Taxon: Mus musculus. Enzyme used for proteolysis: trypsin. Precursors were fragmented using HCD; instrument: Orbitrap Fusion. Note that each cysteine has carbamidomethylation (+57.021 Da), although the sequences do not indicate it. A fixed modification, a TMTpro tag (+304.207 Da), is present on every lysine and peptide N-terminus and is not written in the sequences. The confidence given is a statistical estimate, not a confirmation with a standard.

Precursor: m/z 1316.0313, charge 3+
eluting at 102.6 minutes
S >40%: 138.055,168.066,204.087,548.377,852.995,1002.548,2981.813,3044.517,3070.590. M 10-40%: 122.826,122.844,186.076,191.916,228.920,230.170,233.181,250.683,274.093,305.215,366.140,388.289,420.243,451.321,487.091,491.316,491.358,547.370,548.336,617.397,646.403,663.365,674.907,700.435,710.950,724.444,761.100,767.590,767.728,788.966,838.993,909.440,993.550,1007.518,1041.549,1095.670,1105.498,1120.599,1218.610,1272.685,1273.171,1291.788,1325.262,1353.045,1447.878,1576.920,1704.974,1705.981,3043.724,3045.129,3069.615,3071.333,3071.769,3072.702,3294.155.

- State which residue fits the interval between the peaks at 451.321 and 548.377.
  Between the peaks lies a gap of 97.056, matching proline (P), for which the residue mass is 97.053.

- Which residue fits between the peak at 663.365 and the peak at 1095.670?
  The difference is 432.305, which corresponds to lysine (K) with a TMTpro tag, residue mass 432.302.

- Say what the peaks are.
  - 305.215: intact tag
- 420.243: b1
- 451.321: y1
- 548.336: b5++
- 548.377: y2
- 617.397: y3-H3PO4
- 646.403: b7++
- 663.365: b4
- 674.907: b8++
- 724.444: b9++
- 788.966: b10++
- 852.995: b11++
- 993.550: b14-H2O++
- 1002.548: b14++
- 1007.518: y6-H3PO4
- 1095.670: b5
- 1105.498: y6
- 1120.599: y7-H3PO4
- 1272.685: b19++
- 1291.788: b7
- 1447.878: b9
- 1576.920: b10
- 1704.974: b11
- 1705.981: b11 isotope

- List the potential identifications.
  DGVSKPVGVEQPSDPTVQDALLDQM[Oxidation]S[Phospho]PK, probability 0.90

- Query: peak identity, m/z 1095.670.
  m/z: 1095.670 | Ion: b5 | Description: the first 5 residues (DGVSK), charge 1+

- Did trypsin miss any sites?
  No missed cleavages.